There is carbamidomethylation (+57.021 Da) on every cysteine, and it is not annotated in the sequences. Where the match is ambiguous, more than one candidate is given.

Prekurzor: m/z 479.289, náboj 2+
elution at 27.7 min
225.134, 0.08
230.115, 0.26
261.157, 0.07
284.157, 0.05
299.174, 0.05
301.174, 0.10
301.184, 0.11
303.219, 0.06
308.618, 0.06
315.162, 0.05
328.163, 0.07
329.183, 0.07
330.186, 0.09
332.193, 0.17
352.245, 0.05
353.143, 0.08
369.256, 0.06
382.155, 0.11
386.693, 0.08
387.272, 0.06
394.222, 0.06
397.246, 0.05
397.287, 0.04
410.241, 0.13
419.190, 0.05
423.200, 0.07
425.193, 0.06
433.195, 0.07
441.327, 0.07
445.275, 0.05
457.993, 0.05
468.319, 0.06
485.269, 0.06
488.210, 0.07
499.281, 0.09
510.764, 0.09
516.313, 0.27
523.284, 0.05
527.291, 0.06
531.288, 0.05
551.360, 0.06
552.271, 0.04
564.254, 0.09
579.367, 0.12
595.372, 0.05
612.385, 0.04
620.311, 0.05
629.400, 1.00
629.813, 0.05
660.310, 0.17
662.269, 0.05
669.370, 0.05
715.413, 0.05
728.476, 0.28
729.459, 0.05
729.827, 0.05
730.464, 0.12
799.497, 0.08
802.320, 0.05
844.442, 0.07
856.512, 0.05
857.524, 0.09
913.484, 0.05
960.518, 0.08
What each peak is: 261.16 -> y2+, 332.19 -> y3+, 445.28 -> y4+, 516.31 -> y5+, 629.40 -> y6+, 728.48 -> y7+, 799.50 -> y8+, 856.51 -> y9+, 230.12 -> b3+, 329.18 -> b4+, 315.16 -> y3-NH3+, 499.28 -> y5-NH3+, 299.17 -> int. LAN
Peptide: TGAVIALANK, probability 99%
Chemical formula: C42H76N12O13 | Matched intensity: 41% | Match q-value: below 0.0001 | From protein: 1-deoxy-D-xylulose 5-phosphate reductoisomerase (dxr, B8GWR7) | Residues: 119-128 | Precursor neutral mass: 956.563 Da

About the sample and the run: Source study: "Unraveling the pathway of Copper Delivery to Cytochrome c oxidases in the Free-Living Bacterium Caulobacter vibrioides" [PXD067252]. Organism of origin: Caulobacter vibrioides NA1000. Sample conditions: strain: NA1000; material: whole cells. Cleaved with trypsin. Recorded on timsTOF Pro.